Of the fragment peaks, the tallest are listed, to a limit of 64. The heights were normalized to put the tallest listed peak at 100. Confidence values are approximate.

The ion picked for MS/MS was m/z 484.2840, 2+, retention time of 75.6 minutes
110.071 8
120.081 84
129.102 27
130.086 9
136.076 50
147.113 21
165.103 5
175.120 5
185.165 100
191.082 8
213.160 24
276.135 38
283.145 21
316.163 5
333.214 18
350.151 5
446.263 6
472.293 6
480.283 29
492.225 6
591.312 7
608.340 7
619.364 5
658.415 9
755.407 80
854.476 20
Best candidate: LVFQFSVK - almost certain
Elemental formula: C48H74N10O11; Share of listed intensity explained: 77%; Backbone bonds with an ion: 6 of 7; Protein match: Calreticulin (A0A3Q7ENN1); Protein's organism: Solanum lycopersicum; Cleavage: one end was not made by the enzyme
Matched peaks:
120.08: immonium F
129.10: y1-H2O
130.09: y1-NH3
147.11: y1
185.17: a2
213.16: b2
276.14: int(FQ)
333.21: y3
480.28: y4
591.31: y5-NH3
608.34: y5
755.41: y6
854.48: y7

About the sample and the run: The sample was prepared from Solanum lycopersicum. The sample: strain: Micro-Tom; material: stamens from 10 mm floral buds. The protease here was trypsin. Note that the instrument was Q Exactive.